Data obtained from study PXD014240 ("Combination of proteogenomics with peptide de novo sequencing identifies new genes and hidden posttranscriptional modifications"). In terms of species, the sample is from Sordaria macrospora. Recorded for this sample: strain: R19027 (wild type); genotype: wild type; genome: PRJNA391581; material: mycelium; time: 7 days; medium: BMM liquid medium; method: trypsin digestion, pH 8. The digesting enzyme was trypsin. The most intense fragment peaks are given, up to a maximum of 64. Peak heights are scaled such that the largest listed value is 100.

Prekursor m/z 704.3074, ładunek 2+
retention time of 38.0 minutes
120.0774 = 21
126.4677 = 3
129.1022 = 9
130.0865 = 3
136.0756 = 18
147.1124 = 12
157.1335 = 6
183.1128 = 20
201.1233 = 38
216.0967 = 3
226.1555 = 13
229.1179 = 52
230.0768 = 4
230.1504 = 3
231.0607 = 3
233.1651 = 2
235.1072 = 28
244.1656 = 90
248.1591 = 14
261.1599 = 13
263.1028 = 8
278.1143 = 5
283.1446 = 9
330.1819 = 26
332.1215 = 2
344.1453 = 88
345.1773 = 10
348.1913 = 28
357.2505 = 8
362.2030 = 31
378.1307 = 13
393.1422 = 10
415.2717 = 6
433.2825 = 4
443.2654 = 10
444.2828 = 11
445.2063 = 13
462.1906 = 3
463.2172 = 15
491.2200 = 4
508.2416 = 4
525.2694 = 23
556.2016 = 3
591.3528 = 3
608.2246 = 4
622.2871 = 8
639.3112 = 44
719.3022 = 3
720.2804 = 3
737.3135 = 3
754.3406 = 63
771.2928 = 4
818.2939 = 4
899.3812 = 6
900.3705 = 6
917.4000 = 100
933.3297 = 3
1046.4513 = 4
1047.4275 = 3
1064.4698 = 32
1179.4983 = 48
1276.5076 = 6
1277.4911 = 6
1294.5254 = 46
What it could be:
  IDDFYDNYNTK (99%)
Formula: C63H86N14O23 | Error: +0.9 ppm | Intensity explained: 71% | Backbone bonds with an ion: 10 of 10 | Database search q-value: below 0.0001 | Protein match: Clathrin light chain (SMACR_04471, A0A8S8ZYA3) | Protein's organism: Sordaria macrospora | Residues whose order the peaks leave open: none
Marked peaks:
917.4000 → y7
344.1453 → b3
754.3406 → y6
229.1179 → b2
1179.4983 → y9
1294.5254 → y10
639.3112 → y5
201.1233 → a2
1064.4698 → y8
362.2030 → y3
235.1072 → internal DF-CO
525.2694 → y4
136.0756 → immonium Y
463.2172 → a4
248.1591 → y2
378.1307 → internal DDF
147.1124 → y1
393.1422 → internal YDN
345.1773 → y3-NH3
129.1022 → y1-H2O
263.1028 → internal DF
622.2871 → y5-NH3
1276.5076 → y10-H2O
1277.4911 → y10-NH3
899.3812 → y7-H2O
900.3705 → y7-NH3
278.1143 → internal NY
230.0768 → internal DN
491.2200 → b4
1046.4513 → y8-H2O
508.2416 → y4-NH3
130.0865 → y1-NH3
556.2016 → internal YDNY
737.3135 → y6-NH3
216.0967 → internal NT
230.1504 → y2-H2O
1047.4275 → y8-NH3
231.0607 → internal DD